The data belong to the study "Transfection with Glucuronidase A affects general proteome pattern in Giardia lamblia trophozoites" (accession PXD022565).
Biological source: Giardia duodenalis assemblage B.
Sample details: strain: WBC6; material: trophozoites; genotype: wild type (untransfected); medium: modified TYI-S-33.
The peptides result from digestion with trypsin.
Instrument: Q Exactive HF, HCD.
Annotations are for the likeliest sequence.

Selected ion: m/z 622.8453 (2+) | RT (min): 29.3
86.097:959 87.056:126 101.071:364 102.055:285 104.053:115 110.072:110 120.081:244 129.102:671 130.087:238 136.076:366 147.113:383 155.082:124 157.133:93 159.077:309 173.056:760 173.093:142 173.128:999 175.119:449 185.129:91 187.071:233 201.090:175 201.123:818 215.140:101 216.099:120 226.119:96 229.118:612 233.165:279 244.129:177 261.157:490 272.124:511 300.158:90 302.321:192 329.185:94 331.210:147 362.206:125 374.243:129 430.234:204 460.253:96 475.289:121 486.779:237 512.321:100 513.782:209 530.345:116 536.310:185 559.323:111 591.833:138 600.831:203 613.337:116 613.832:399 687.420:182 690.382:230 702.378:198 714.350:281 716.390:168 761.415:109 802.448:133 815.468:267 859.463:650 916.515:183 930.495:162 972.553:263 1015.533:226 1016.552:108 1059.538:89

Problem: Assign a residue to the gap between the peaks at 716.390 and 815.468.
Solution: A gap of 99.078 fits valine (V), residue mass 99.068.

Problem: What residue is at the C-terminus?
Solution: Lysine (K).

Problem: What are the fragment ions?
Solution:
  147.113 y1+ +K
  716.390 y6+
  815.468 y7+ +V
  916.515 y8+ +T
  201.123 b2+ +SI
  329.185 b3+ +Q
  430.234 b4+ +T
  129.102 y1-H2O+
  130.087 y1-NH3+
  513.782 y9-H2O++
  173.128 a2+
  613.832 precursor-H2O++
  86.097 immonium L/I
  87.056 immonium N
  101.071 immonium Q

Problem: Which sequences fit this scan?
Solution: SIQTVNDNLIK [0.99]

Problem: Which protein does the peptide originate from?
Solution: Coiled-coil protein/Viral A-type inclusion protein repeat protein (QR46_4310, A0A132NNV1), residues 180 to 190.